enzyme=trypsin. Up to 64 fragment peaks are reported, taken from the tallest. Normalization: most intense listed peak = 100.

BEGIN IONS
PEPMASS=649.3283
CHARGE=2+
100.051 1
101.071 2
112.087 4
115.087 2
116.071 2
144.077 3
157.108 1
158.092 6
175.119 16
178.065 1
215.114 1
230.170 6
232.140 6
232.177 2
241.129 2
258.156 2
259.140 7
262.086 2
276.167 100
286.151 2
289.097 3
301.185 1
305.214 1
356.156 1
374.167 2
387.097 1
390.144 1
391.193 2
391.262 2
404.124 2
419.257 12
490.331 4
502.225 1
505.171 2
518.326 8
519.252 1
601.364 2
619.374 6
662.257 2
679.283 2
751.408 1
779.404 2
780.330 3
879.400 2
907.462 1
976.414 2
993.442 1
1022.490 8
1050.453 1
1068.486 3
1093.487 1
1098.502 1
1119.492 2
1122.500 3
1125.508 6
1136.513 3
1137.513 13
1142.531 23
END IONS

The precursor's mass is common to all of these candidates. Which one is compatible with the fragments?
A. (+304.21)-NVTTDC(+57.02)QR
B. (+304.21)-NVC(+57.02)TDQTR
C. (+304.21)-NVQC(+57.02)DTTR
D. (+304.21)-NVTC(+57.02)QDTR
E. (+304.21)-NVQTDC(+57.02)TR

D
b and y ion matches: 7 for A, 9 for B, 7 for C, 13 for D and 7 for E.

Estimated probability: 99%
Peak labels:
175.119 → y1
276.167 → y2
391.193 → y3
519.252 → y4
679.283 → y5
780.330 → y6
879.400 → y7
419.257 → b1
518.326 → b2
619.374 → b3
779.404 → b4
907.462 → b5
1022.490 → b6
157.108 → y1-H2O
158.092 → y1-NH3
258.156 → y2-H2O
259.140 → y2-NH3
374.167 → y3-NH3
502.225 → y4-NH3
662.257 → y5-NH3
601.364 → b3-H2O
391.262 → a1
490.331 → a2
751.408 → a4
262.086 → TC(+57.02) internal
289.097 → C(+57.02)Q internal
390.144 → TC(+57.02)Q internal
404.124 → C(+57.02)QD internal
505.171 → TC(+57.02)QD internal
101.071 → imm Q
112.087 → imm R-NH3
305.214 → cleaved tag